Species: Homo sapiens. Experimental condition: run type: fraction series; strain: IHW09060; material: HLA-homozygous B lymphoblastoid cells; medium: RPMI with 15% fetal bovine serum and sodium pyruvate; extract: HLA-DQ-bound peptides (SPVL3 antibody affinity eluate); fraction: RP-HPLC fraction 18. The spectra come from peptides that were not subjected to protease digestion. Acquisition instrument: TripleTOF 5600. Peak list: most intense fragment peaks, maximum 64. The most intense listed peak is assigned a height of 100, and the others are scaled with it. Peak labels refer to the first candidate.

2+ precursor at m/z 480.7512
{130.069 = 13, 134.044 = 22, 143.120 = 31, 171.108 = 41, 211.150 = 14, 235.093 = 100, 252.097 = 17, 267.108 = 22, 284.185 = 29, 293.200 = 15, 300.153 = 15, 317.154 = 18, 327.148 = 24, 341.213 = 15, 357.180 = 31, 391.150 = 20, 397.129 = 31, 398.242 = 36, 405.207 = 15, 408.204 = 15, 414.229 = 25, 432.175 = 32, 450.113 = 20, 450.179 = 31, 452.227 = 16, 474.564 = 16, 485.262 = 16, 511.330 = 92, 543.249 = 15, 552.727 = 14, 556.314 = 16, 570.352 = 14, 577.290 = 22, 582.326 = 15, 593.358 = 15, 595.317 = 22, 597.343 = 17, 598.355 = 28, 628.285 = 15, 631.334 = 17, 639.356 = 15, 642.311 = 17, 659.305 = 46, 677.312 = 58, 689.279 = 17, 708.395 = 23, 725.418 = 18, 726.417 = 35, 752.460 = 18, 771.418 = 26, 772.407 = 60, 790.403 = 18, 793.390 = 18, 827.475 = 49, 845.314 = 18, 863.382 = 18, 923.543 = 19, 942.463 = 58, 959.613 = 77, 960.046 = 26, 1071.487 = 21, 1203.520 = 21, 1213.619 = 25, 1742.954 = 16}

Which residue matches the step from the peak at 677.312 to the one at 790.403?
The spacing comes out at 113.091. That corresponds to leucine or isoleucine (L/I), residue mass 113.084.

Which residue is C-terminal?
Aspartate (D).

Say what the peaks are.
134.044 [y1 +D], 235.093 [y2 +T], 450.179 [y4 +SQ], 677.312 [y7 +GGL], 790.403 [y8 +L], 171.108 [b2 +AV], 341.213 [b4 +LG], 398.242 [b5 +G], 511.330 [b6 +L], 598.355 [b7 +S], 726.417 [b8 +Q], 827.475 [b9 +T], 432.175 [y4-H2O], 659.305 [y7-H2O], 772.407 [y8-H2O], 708.395 [b8-H2O], 143.120 [a2]

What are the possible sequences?
AVLGGLSQTD
Conf.: very high